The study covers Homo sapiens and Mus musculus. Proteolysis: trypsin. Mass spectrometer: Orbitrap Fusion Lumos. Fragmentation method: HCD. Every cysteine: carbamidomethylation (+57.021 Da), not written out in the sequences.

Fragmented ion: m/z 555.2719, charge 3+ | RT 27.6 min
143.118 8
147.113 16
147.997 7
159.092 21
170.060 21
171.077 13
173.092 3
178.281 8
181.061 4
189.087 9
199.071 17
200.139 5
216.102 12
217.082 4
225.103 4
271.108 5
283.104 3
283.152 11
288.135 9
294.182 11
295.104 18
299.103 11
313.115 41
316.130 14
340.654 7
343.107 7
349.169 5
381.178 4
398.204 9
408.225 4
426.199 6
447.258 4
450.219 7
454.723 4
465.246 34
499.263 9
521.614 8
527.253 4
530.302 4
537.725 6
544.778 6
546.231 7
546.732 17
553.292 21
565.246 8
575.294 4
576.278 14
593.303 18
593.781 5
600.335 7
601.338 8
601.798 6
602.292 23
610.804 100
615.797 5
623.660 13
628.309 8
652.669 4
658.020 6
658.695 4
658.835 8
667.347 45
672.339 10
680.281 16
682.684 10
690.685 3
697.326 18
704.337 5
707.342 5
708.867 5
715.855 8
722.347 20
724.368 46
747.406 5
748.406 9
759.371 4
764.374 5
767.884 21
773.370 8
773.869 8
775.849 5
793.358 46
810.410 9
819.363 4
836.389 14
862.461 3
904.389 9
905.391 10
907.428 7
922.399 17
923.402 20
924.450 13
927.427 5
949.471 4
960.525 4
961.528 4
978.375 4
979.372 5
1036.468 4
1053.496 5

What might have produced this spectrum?
ESNLDRLNEQGNFK
Chance of being right: 99%

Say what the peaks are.
147.113 -> y1, 189.087 -> a2, 199.071 -> b2-H2O, 217.082 -> b2, 294.182 -> y2, 313.115 -> b3-H2O, 349.169 -> b6-H2O^2, 408.225 -> y3, 426.199 -> b4-H2O, 465.246 -> y4, 499.263 -> internal NLDR, 527.253 -> b9-H2O^2, 544.778 -> y9-NH3^2, 553.292 -> y9^2, 576.278 -> y5-NH3, 593.303 -> y5, 601.798 -> y10-H2O^2, 602.292 -> y10-NH3^2, 610.804 -> y10^2, 658.835 -> y11-NH3^2, 667.347 -> y11^2, 697.326 -> b6-H2O, 704.337 -> y6-H2O, 715.855 -> y12-NH3^2, 722.347 -> y6, 724.368 -> y12^2, 759.371 -> y13-NH3^2, 767.884 -> y13^2, 810.410 -> b7-H2O, 819.363 -> y7-NH3, 836.389 -> y7, 924.450 -> b8-H2O, 949.471 -> y8, 1053.496 -> b9-H2O

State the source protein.
E3 ubiquitin-protein ligase RBBP6 (RBBP6, Q7Z6E9, Homo sapiens), residues 1428 to 1441.

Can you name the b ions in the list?
b2.

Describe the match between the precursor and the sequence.
The computed m/z is 555.2727; the error is therefore -1.4 ppm.

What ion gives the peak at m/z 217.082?
The ion at m/z 217.082 is b2, corresponding to the first 2 residues (ES), charge 1+.